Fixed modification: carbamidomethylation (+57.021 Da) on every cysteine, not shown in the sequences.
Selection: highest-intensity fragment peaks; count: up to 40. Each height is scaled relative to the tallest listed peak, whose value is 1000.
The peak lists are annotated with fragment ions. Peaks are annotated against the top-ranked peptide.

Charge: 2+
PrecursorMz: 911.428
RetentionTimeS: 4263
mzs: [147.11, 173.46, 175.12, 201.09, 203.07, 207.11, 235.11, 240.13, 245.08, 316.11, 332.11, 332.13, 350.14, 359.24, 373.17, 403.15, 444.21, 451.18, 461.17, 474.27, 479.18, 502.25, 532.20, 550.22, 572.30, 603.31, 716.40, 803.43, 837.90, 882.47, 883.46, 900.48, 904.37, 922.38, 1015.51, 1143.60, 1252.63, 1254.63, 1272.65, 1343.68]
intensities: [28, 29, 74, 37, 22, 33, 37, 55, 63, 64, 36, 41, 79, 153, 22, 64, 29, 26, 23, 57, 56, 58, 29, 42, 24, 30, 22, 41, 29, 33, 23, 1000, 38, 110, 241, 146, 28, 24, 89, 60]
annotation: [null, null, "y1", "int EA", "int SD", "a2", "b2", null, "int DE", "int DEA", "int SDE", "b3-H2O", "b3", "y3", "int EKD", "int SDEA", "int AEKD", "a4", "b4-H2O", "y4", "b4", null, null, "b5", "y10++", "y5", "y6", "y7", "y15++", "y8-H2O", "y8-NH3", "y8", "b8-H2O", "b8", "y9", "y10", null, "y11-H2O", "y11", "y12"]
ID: FSDEAEKDPSLEDLAR (prob. 0.99)
Elemental formula: C77H120N20O31
Cleavages seen: 14 of 15
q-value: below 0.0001
Protein: Arginine--tRNA ligase (argS, Q8RG14)
Organism: Fusobacterium nucleatum
Measured neutral mass: 1820.841 Da

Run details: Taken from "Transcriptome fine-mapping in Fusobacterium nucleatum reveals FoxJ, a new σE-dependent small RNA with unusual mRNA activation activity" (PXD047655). The sample was obtained from Fusobacterium nucleatum subsp. nucleatum ATCC 23726. The sample: strain: ATCC 23726; material: cells; genome: NZ_CP028109.1. The digestion used trypsin. Instrument: Orbitrap Fusion (fragmentation by HCD).